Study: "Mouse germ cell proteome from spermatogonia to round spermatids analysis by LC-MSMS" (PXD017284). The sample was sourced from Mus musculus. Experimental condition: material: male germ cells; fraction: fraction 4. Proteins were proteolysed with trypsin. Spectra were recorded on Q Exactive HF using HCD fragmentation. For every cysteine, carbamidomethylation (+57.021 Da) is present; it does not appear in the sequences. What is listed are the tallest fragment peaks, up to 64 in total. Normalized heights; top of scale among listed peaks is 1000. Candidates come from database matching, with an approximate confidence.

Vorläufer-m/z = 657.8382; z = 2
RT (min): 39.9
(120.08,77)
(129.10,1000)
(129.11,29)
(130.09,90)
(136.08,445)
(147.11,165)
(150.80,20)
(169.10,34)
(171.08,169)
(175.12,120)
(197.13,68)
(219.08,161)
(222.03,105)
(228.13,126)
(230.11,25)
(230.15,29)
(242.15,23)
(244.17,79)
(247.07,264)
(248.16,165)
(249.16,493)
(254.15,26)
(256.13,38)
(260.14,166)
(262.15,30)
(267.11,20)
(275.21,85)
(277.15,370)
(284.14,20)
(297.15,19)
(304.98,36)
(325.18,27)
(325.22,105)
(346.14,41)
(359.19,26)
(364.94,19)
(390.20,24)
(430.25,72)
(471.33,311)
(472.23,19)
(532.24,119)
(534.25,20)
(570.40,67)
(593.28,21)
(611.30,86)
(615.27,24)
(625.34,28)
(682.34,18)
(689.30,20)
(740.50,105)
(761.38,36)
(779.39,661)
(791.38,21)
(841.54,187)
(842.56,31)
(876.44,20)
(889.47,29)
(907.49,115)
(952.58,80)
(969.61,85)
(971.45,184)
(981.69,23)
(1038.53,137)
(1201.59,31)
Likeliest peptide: LYMKPASFETK - 0.99
PTMs: none | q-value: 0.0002 | Stretches of unproven order: S7-E9
Assignments: y1 at 147.11, y2 at 248.16, y5 at 611.30, y6 at 682.34, y7 at 779.39, y7++ at 390.20, y8 at 907.49, y9 at 1038.53, y10 at 1201.59, b2 at 277.15, y1-H2O at 129.10, y1-NH3 at 130.09, y2-H2O at 230.15, y3-H2O at 359.19, y5-H2O++ at 297.15, y7-H2O at 761.38, y8-H2O at 889.47, a2 at 249.16, PA internal at 169.10, PAS internal at 256.13, MK internal at 260.14, PASFE internal at 532.24, Imm-F at 120.08, Imm-Y at 136.08